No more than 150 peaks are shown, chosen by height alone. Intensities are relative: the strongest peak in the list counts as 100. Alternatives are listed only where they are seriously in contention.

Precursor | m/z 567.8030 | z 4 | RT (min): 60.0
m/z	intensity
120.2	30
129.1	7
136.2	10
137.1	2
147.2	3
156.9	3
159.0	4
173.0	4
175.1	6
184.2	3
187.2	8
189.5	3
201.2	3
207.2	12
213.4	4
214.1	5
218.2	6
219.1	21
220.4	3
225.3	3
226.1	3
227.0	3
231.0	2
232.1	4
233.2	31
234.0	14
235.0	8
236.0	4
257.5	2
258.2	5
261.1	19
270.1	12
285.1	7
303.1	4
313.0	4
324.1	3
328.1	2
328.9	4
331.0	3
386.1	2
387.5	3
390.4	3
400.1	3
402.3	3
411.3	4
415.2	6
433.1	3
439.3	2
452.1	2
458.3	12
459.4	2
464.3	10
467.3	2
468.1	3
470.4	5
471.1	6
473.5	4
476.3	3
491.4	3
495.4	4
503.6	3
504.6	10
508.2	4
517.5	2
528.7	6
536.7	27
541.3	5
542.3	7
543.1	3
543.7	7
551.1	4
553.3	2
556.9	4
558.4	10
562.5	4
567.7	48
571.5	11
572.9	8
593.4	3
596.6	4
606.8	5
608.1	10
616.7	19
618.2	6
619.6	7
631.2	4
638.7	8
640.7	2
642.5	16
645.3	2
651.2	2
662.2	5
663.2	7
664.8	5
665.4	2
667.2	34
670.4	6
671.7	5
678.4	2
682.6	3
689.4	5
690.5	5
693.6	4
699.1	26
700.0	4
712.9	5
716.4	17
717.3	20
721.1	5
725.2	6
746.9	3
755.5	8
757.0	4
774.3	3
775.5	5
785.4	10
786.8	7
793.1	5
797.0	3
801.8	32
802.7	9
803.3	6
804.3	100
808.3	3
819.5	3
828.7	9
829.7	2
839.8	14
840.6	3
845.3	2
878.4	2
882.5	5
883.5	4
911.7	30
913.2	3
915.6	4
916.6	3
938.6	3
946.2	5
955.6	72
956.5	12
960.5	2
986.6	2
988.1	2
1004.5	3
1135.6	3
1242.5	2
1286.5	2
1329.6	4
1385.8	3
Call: LFVSGSAPLLAETHREWAQR
Confidence: 99%
Could also be: nothing close
Intensity explained: 27%; Bonds covered: 8 of 19; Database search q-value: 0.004; Observed mass: 2267.183 Da
Matched peaks:
y13++ 804.3
a2+ 233.2
Imm-F 120.2
y16++ 911.7
y13+++ 536.7
y11++ 699.1
b2+ 261.1
y10++ 642.5
y14++ 839.8
y16+++ 608.1
y1+ 175.1
y5+ 689.4
Imm-W 159.0

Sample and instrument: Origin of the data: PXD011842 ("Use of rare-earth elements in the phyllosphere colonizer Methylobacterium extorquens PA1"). Material from Methylorubrum extorquens PA1 was analysed. Cells lysed in 8 M urea by sonication, reduced with TCEP, alkylated with iodoacetamide, trypsin-digested, C18-desalted; nanoLC on a 50 cm EASY-Spray C18 column, Orbitrap Fusion DDA top-speed with HCD and ion-trap MS2. Conditions of this sample: strain: PA1; material: bacterial cells. The proteins underwent trypsin digestion. The fragmentation method was HCD, and the measurements were made on Orbitrap Fusion. Fragment tolerance: 0.5 m/z.